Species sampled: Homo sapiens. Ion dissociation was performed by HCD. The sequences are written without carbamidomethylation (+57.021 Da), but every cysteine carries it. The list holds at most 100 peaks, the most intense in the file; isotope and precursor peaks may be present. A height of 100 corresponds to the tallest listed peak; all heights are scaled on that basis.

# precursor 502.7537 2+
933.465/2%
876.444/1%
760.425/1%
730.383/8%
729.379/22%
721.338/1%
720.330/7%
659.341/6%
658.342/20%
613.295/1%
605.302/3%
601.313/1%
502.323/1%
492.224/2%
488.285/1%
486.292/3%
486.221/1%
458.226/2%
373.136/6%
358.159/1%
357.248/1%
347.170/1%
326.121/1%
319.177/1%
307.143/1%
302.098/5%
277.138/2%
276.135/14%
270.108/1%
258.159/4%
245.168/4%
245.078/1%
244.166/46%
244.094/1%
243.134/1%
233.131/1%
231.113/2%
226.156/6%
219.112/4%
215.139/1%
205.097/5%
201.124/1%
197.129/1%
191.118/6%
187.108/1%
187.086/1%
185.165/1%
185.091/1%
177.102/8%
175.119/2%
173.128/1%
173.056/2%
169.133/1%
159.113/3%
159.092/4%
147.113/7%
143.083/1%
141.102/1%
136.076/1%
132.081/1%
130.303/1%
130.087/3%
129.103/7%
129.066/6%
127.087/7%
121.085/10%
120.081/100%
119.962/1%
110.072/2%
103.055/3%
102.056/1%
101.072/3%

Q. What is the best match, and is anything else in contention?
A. AGFAGDQ[+0.9840]IPK (0.99)

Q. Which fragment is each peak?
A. 101.07 = a2, 120.08 = F immonium, 121.09 = F immonium+i, 129.07 = b2, 129.10 = y1-H2O, 130.09 = y1-NH3, 147.11 = y1, 173.06 = GD internal, 177.10 = GF-CO internal, 191.12 = FA-CO internal, 205.10 = GF internal, 215.14 = Q[+0.9840]I-CO internal, 219.11 = FA internal, 226.16 = y2-H2O, 243.13 = Q[+0.9840]I internal, 244.09 = AGD internal, 244.17 = y2, 245.08 = DQ[+0.9840] internal, 245.17 = y2+i, 276.14 = b3, 277.14 = b3+i, 302.10 = GDQ[+0.9840] internal, 319.18 = a4, 347.17 = b4, 357.25 = y3, 358.16 = DQ[+0.9840]I internal, 373.14 = AGDQ[+0.9840] internal, 458.23 = y9-H2O²⁺, 486.29 = y4, 601.31 = y5, 658.34 = y6, 659.34 = y6+i, 729.38 = y7, 730.38 = y7+i, 876.44 = y8, 933.47 = y9